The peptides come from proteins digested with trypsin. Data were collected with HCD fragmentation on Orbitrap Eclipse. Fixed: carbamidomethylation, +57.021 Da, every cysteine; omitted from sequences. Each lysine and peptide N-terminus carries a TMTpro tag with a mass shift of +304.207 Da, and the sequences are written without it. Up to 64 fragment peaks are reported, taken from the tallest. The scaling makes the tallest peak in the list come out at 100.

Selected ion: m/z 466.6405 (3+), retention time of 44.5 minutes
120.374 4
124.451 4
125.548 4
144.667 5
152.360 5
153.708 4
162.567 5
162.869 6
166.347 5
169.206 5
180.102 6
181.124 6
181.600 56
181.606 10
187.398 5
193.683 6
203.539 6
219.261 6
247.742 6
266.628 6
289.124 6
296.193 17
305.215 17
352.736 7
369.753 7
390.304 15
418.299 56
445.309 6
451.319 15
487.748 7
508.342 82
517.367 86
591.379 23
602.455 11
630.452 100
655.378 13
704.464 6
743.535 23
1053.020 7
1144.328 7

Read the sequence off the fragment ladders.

The precursor ion (m/z 466.6405, charge 3+) has a neutral mass of 1396.900 Da.

y series, C-terminal end first, starting from the mass of water plus a proton (19.018):
y1 451.319: +432.301 = K(+304.21)
y2 508.342: +57.023 = G
y3 655.378: +147.036 = M(+15.99)
Intact peptide (MH+) less the final y ion: 742.53 = an unresolved gap

Series: b; read from: N-terminus; start: a proton (1.007):
b1 418.299: +417.292 = L/I with the terminal +304.21
b2 517.367: +99.068 = V
b3 630.452: +113.085 = L/I
b4 743.535: +113.083 = L/I
End of the b ladder to MH+ - H2O: 636.36 = an unresolved gap

LVLLM(ox)GK, calculated mass 1396.897 Da, is the peptide that was matched. The ladders do not distinguish L from I.

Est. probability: 0.99
Annotated peaks: whole tag = 305.215 | a1 = 390.304 | b1 = 418.299 | p-CH4SO+++ = 445.309 | y1 = 451.319 | y2 = 508.342 | b2 = 517.367 | y3-CH4SO = 591.379 | a3 = 602.455 | b3 = 630.452 | y3 = 655.378 | y4-CH4SO = 704.464 | b4 = 743.535